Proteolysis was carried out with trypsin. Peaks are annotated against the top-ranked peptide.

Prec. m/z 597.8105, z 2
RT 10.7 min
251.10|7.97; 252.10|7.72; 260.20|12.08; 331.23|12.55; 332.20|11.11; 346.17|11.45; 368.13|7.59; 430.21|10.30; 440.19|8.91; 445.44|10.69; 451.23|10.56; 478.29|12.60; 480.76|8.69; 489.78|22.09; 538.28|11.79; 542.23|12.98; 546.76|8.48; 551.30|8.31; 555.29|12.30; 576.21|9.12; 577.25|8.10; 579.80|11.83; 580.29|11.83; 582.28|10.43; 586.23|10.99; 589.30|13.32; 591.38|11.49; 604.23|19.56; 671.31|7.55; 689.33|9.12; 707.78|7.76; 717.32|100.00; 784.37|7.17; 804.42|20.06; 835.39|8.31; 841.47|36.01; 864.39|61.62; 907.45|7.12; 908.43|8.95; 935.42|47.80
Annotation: {"331.23": "y3", "478.29": "y4", "591.38": "y5", "841.47": "y7", "489.78": "y8^2", "604.23": "b5", "717.32": "b6", "864.39": "b7", "935.42": "b8", "480.76": "y8-H2O^2", "538.28": "y9-H2O^2", "586.23": "b5-H2O", "589.30": "p-NH3^2", "251.10": "internal-SY", "332.20": "internal-LFA"}
Candidates, best first: {"TDHSYLFALK": 0.99}
PTMs: none | Precursor mass error: -1.4 ppm | Intensity explained: 61% | Bond coverage: 6 of 9 | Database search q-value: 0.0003 | Precursor neutral mass: 1193.606 Da | Residues whose order the peaks leave open: T1-D2, S4-Y5, L9-K10